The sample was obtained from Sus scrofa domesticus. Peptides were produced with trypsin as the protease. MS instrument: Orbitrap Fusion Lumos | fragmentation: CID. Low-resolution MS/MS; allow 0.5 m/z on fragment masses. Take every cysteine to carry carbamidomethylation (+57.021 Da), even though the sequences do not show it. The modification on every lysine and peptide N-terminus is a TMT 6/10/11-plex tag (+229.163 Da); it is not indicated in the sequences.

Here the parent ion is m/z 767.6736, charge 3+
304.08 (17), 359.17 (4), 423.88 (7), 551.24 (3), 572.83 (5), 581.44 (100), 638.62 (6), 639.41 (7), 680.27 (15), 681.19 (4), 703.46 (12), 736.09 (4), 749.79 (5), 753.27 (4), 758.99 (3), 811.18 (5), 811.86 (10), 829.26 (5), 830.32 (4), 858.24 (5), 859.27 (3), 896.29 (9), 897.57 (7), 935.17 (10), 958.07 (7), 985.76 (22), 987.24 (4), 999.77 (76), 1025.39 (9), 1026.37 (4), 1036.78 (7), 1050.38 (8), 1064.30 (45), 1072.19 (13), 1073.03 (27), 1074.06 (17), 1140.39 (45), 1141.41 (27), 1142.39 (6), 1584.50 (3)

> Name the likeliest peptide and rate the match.
GTYESEEDWEEQREER (99%)

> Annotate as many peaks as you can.
mz,ion
304.08,y2
359.17,y5^2
423.88,y6^2
551.24,b3
581.44,y8^2
680.27,b4
681.19,b4 M+1
703.46,y10^2
758.99,y11-H2O^2
811.18,y12^2
829.26,y6-NH3
896.29,b6
935.17,b13^2
999.77,b14^2
1025.39,b7
1026.37,b7 M+1
1064.30,b15^2
1140.39,b8
1141.41,b8 M+1
1584.50,b11

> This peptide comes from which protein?
Aquaporin-5 (AQP5, A8W649), residues 241 to 256; it is shared, with other genes numbering 1.